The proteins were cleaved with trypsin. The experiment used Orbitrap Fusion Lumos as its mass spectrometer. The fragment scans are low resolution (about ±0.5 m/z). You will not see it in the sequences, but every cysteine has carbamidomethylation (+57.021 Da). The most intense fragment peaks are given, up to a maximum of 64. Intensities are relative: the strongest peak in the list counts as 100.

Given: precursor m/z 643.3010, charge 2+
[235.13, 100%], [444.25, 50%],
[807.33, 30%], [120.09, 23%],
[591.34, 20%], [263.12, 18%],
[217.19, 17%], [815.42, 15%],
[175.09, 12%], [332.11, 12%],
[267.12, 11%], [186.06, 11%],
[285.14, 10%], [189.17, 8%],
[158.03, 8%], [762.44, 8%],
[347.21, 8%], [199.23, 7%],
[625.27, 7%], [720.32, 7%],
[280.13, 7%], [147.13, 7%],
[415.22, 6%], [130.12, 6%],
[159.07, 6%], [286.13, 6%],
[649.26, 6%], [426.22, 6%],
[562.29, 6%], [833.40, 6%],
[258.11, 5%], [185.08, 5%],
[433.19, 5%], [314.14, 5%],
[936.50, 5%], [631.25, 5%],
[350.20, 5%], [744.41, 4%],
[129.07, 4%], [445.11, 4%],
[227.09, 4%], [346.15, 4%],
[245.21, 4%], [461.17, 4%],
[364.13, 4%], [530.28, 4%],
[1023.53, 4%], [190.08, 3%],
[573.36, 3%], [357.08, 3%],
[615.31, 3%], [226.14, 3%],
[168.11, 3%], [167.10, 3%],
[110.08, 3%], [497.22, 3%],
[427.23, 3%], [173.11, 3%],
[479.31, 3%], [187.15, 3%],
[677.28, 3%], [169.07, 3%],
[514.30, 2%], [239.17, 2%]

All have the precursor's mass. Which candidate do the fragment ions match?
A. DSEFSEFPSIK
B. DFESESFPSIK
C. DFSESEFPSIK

C, peptide DFSESEFPSIK. Matched b and y ions stand at 8 for A, 8 for B and 11 for C.

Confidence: firm
Labelled peaks: 235.13 -> a2; 444.25 -> y4; 807.33 -> y7; 120.09 -> immonium F; 591.34 -> y5; 263.12 -> b2; 332.11 -> b3-18; 347.21 -> y3; 720.32 -> y6; 147.13 -> y1; 130.12 -> y1-17; 426.22 -> y4-18; 936.50 -> y8; 350.20 -> b3; 129.07 -> y1-18; 445.11 -> y4+i; 245.21 -> b2-18; 461.17 -> b4-18; 1023.53 -> y9; 573.36 -> y5-18; 677.28 -> b6-18